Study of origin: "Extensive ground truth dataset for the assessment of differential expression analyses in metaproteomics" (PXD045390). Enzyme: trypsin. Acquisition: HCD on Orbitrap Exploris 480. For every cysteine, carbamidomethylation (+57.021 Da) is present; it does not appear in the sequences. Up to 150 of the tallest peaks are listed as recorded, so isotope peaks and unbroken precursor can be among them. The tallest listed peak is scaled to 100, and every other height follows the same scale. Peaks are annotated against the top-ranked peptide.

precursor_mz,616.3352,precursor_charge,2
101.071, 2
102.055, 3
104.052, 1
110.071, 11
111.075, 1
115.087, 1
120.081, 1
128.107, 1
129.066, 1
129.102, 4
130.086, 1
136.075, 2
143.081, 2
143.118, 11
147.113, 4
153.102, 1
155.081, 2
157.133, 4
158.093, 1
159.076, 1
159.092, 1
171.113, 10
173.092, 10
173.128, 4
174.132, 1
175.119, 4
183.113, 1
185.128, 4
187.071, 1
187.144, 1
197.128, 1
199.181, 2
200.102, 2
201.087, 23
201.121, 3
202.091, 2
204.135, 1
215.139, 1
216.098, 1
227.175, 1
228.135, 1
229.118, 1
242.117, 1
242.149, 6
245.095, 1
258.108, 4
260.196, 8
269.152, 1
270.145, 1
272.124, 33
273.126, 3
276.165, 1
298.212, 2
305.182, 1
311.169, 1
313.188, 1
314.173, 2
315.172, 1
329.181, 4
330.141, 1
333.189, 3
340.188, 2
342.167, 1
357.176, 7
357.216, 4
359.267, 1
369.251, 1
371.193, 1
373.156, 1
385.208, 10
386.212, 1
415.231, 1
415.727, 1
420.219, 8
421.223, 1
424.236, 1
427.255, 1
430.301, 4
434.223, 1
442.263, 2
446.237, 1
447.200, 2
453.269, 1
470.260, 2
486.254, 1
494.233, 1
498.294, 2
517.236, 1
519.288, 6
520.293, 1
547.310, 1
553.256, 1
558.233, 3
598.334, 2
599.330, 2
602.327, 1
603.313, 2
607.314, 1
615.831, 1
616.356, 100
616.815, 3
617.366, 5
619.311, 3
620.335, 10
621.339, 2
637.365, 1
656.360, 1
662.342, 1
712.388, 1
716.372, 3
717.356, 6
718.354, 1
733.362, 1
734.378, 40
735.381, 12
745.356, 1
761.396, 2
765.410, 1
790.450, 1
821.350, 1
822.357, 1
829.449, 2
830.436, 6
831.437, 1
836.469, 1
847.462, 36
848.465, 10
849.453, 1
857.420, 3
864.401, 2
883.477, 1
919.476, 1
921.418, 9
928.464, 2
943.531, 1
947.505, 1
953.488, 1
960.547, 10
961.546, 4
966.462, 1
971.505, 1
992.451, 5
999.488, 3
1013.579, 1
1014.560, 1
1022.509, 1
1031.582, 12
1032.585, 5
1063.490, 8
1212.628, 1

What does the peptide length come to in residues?
12 amino acid residues.

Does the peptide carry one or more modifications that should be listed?
No.

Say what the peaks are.
y1 175.119 | y2 276.165 | y3 333.189 | y4 420.219 | y5 519.288 | y6 620.335 | y7 734.378 | y8 847.462 | y8^2 424.236 | y9 960.547 | y10 1031.582 | b2 201.087 | b3 272.124 | b4 385.208 | b5 498.294 | y1-NH3 158.093 | y6-H2O 602.327 | y6-NH3 603.313 | y7-H2O 716.372 | y7-NH3 717.356 | y8-H2O 829.449 | y8-NH3 830.436 | y8-H2O^2 415.231 | y10-H2O 1013.579 | y10-NH3 1014.560 | a2 173.092 | int(AL-CO) 157.133 | int(GT) 159.076 | int(TV-CO) 173.128 | int(TV-H2O) 183.113 | int(AL) 185.128 | int(LL-CO) 199.181 | int(TV) 201.121 | int(NT) 216.098 | int(LL) 227.175 | int(LN) 228.135 | int(ALL) 298.212 | int(LNT-H2O) 311.169 | int(EAL) 314.173 | int(LNT) 329.181 | int(EALL) 427.255 | int(LLNT) 442.263 | imm(E) 102.055 | int(TV-CO) isotope 174.132 | b2 isotope 202.091 | b3 isotope 273.126 | b4 isotope 386.212 | y4 isotope 421.223 | y5 isotope 520.293 | y6 isotope 621.339 | y7-NH3 isotope 718.354 | y7 isotope 735.381 | y8-NH3 isotope 831.437 | y8 isotope 848.465 | y9 isotope 961.546 | y10 isotope 1032.585

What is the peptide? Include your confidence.
  AEALLNTVSGTR (prob. 99%)
Probable second peptide in the scan: AVAAGMNPM[Oxidation]DLK, charge 2, m/z 617.30; its peaks: y1 147.113 | b2 171.113 | b3 242.149 | y2 260.196 | b4 313.188 | y5 619.311 | y8 921.418 | y9 992.451 | y10 1063.490